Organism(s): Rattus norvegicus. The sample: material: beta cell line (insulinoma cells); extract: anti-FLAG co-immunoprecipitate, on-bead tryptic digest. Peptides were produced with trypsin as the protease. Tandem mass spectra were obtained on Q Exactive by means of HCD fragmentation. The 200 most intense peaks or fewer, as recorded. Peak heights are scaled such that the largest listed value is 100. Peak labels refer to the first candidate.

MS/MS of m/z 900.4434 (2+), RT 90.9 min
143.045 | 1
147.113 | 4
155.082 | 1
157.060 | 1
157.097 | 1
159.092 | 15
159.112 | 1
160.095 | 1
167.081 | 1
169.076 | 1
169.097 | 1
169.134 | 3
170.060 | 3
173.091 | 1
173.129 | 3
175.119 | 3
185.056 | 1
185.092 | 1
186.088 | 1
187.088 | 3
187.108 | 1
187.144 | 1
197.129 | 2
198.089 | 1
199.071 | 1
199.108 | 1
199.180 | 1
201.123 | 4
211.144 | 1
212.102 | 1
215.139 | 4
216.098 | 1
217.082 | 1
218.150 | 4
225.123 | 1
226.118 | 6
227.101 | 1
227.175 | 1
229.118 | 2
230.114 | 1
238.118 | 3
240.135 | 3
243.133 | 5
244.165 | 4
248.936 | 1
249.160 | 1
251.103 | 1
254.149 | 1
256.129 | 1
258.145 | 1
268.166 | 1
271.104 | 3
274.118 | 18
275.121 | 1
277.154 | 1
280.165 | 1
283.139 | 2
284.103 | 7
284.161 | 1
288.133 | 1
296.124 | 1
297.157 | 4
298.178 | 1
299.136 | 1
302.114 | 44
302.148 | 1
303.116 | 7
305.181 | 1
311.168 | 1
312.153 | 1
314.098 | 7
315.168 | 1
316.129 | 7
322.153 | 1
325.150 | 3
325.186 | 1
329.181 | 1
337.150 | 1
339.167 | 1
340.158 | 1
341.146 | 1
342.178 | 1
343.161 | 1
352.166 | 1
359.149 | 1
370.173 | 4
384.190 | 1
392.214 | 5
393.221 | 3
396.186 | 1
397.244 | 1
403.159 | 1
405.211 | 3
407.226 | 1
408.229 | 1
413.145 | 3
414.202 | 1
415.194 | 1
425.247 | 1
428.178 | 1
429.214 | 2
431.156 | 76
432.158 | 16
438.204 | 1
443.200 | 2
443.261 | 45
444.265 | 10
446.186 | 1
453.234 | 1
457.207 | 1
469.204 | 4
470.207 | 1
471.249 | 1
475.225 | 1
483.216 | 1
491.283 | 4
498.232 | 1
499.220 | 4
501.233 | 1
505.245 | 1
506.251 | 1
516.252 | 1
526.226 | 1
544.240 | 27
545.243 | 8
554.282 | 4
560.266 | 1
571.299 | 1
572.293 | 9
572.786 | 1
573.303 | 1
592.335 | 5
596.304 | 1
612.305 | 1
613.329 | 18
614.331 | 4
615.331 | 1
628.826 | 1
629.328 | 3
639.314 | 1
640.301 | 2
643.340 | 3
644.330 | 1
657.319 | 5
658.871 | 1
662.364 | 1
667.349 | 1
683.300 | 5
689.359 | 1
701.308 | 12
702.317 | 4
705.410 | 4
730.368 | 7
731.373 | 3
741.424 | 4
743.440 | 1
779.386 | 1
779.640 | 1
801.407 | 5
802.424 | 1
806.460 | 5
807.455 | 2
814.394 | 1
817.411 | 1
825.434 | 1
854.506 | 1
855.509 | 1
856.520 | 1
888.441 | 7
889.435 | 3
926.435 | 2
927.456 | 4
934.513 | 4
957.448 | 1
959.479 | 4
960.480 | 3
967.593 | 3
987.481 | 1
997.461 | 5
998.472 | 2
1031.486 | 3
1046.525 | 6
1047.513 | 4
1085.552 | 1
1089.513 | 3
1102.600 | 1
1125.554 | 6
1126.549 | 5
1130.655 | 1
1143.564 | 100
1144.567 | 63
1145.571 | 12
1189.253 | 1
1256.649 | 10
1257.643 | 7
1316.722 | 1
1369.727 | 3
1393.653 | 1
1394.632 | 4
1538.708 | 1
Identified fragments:
ion	m/z
y1+	147.113
y2+	218.150
y4+	443.261
y6+	643.340
y7+	730.368
y8+	801.407
y9+	888.441
y10+	959.479
y12+	1143.564
y13+	1256.649
y13++	628.826
y14+	1369.727
b2+	302.114
b3+	431.156
b4+	544.240
b5+	657.319
y2-NH3+	201.123
y3-NH3+	329.181
y4-H2O+	425.247
y12-H2O+	1125.554
b2-H2O+	284.103
b3-H2O+	413.145
b4-H2O+	526.226
b5-H2O+	639.314
a2+	274.118
a3+	403.159
a5+	629.328
internal PS-CO	157.097
internal PS-H2O	167.081
internal PS	185.092
internal EP-CO	199.108
internal LL-CO	199.180
internal LP	211.144
internal ASA-H2O	212.102
internal EL-CO	215.139
internal EL-H2O	225.123
internal PQ	226.118
internal EP	227.101
internal LL	227.175
internal ASA	230.114
internal PSA-H2O	238.118
internal EL	243.133
internal PSA	256.129
internal LPS-H2O	280.165
internal WE-CO	288.133
internal PQA	297.157
internal LPS	298.178
internal WE	316.129
internal PSAS	343.161
internal WEL	429.214
internal PSASAS	501.233
imm. W	159.092
imm. W iso1	160.095
a2+ iso1	275.121
b2+ iso1	303.116
b3+ iso1	432.158
y4+ iso1	444.265
b4+ iso1	545.243
y7+ iso1	731.373
y10+ iso1	960.480
y12-H2O+ iso1	1126.549
y12+ iso1	1144.567
y12+ iso2	1145.571
y13+ iso1	1257.643
Rank 1: DWELLPSASASAEPQAK
Confidence: firm
Not ruled out: none in contention
Calculated mass: 1798.8737 Da | Error: -0.8 ppm | Explained intensity: 68% | Cleavages seen: 12 of 16 | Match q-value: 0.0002 | Residues whose order the peaks leave open: D1-W2, P6-S7, A12-E13, P14-Q15